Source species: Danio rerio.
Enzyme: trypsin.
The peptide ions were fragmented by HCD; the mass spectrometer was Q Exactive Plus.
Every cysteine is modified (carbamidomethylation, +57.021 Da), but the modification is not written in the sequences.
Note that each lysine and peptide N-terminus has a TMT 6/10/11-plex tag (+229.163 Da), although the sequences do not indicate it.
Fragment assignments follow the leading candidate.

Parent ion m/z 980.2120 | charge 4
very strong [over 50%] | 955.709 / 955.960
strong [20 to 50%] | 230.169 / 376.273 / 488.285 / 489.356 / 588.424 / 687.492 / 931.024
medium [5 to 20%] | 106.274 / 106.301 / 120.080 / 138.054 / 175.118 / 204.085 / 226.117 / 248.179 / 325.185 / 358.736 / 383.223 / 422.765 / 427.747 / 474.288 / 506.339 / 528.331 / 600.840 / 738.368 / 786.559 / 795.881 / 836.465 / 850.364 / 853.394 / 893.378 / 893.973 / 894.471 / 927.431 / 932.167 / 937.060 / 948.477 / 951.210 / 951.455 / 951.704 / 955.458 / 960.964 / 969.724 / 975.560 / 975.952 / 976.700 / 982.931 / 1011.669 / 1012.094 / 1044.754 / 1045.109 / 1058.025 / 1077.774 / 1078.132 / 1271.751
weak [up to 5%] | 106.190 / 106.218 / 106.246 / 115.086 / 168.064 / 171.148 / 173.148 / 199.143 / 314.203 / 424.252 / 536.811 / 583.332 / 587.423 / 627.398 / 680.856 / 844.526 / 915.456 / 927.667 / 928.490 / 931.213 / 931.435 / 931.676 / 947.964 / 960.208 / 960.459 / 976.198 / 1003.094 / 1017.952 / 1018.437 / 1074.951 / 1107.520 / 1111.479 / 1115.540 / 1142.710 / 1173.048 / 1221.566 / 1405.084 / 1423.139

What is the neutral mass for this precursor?
The expression (m/z − 1.00728) × 4 evaluates to 3916.819 Da.

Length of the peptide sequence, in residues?
27 residues.

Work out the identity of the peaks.
376.273 = y1 | 489.356 = y2 | 588.424 = y3 | 687.492 = y4 | 786.559 = y5 | 1011.669 = y7 | 506.339 = y7^2 | 1142.710 = y8 | 1271.751 = y9 | 836.465 = y12^2 | 893.973 = y13^2 | 587.423 = b1 | 358.736 = b2^2 | 844.526 = b3 | 422.765 = b3^2 | 975.560 = b4 | 488.285 = b4^2 | 536.811 = b5^2 | 600.840 = b6^2 | 680.856 = b7^2 | 738.368 = b8^2 | 795.881 = b9^2 | 853.394 = b10^2 | 982.931 = b13^2 | 969.724 = b20^3 | 1044.754 = b22^3 | 1077.774 = b23^3 | 928.490 = y14-H3PO4^2 | 1058.025 = y17-H3PO4^2 | 1115.540 = y18-H3PO4^2 | 1173.048 = y19-H3PO4^2 | 1423.139 = y23-H3PO4^2 | 1074.951 = b15-H3PO4^2 | 1405.084 = b20-H3PO4^2 | 955.709 = precursor-H3PO4^4 | 975.952 = precursor-NH3^4 | 171.148 = int(VV-CO) | 199.143 = int(VV) | 226.117 = int(PQ) | 325.185 = int(PQV) | 424.252 = int(PQVV) | 230.169 = intact tag | 894.471 = y13^2 iso1 | 955.960 = precursor-H3PO4^4 iso1 | 976.198 = precursor-NH3^4 iso1

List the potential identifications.
1) KEQMPQCDDDSGDS[+79.9663]DREDEMPQVVVLK (95%)